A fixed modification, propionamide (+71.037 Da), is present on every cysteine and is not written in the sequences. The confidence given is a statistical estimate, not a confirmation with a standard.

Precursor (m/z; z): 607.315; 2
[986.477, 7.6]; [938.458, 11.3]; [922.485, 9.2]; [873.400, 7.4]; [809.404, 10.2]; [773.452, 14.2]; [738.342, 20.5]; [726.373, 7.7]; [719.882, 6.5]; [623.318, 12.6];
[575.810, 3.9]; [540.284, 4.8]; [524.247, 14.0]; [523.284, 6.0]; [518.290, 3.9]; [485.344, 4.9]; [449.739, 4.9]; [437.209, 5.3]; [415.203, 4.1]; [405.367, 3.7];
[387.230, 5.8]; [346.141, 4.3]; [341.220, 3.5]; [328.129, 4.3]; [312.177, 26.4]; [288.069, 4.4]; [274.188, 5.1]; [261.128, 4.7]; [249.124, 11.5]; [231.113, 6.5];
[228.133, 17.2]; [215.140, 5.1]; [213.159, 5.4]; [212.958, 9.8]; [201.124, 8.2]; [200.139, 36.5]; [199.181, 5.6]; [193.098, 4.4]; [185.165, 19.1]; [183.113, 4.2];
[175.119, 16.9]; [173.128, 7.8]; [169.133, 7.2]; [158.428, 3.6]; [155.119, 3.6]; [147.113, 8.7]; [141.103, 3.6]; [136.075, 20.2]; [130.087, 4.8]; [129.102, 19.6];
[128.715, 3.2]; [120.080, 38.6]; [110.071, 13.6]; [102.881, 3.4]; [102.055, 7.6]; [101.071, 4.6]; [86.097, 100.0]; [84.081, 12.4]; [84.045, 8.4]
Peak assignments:
175.119 → y1 +R
312.177 → y2 +H
540.284 → y4 +LD
726.373 → y5 +W
873.400 → y6 +M[+15.9949]
437.209 → y6(2+)
986.477 → y7 +I
228.133 → b2 +NI
341.220 → b3 +I
809.404 → y6-CH4SO
922.485 → y7-CH4SO
200.139 → a2
86.097 → L/I immonium
110.071 → H immonium
Candidates:
- NIIM[+15.9949]WLDHR (90%)
Modifications: oxidation on M4 | Organism: Bos taurus
Probably mixed in: EFSIDVGYER (2+, m/z 607.79): y4 524.247, y5 623.318, y6 738.342, y8 938.458

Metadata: The sample analysed here came from Bos taurus. The sample: strain: German Holstein; material: kidney cortex and medulla; medium: total mixed ration, 15% crude protein. The proteins underwent trypsin digestion. Acquired on Q Exactive HF.